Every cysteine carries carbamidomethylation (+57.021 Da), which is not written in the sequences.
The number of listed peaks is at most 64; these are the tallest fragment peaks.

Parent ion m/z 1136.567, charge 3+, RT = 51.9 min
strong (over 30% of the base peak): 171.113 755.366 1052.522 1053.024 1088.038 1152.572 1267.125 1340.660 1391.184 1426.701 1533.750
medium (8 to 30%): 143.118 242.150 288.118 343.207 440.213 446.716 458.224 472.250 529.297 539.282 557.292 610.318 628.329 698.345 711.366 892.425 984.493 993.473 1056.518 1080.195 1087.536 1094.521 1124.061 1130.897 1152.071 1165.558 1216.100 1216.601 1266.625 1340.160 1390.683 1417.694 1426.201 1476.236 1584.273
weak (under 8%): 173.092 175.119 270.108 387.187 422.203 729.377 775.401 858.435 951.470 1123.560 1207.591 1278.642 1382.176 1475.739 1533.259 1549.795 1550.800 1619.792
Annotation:
ion	m/z
y1 +R	175.119
y3 +AP	343.207
y4 +E	472.250
y6 +PE	698.345
y7 +G	755.366
y8 +H	892.425
y8++	446.716
y9 +T	993.473
y10 +T	1094.521
y11 +A	1165.558
y12 +L	1278.642
y15 +TGL	1549.795
y15++	775.401
y20++	1052.522
y21++ +A	1088.038
y22++ +A	1123.560
y23++ +G	1152.071
y24++ +Q	1216.100
y25++ +T	1266.625
y26++ +F	1340.160
y27++ +T	1390.683
y28++ +A	1426.201
y29++ +V	1475.739
b2 +GL	171.113
b3 +A	242.150
b5 +TD	458.224
b6 +V	557.292
b7 +A	628.329
b8 +T	729.377
y24-NH3++	1207.591
y27-NH3++	1382.176
y28-NH3++	1417.694
b5-H2O	440.213
b6-H2O	539.282
b7-H2O	610.318
b8-H2O	711.366
b9-H2O	858.435
b11-H2O	1087.536
b22-H2O++	1056.518
a2	143.118
a6	529.297
prec-NH3+++	1130.897
int(AT)	173.092
int(ATD-H2O)	270.108
int(ATD)	288.118
int(ATDV)	387.187
y20++ iso1	1053.024
y22++ iso1	1124.061
y23++ iso1	1152.572
y24++ iso1	1216.601
y25++ iso1	1267.125
y26++ iso1	1340.660
y27++ iso1	1391.184
y15 iso1	1550.800
Putative IDs:
* GLATDVATFTQGAAPGREDTGLLATTHGPEEAPR [near certain]
Elemental formula: C145H231N43O52 | Theoretical neutral mass: 3406.6753 Da | Matched intensity: 82% | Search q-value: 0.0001 | From protein: Perilipin-4 (PLIN4, Q96Q06) | Location: 1115-1148 | Order not shown by the fragments: G1-L2, T4-D5, P15-D19, T20-L22, P29-E30, A32-P33

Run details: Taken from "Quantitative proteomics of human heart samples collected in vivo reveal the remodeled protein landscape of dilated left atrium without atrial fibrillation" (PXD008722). The sample under study is from Homo sapiens. Sample conditions: material: right atrium biopsy; clinical group: mitral valve regurgitation; fraction: 3. Enzyme used for proteolysis: trypsin. Tandem mass spectra were obtained on Q Exactive by means of HCD fragmentation.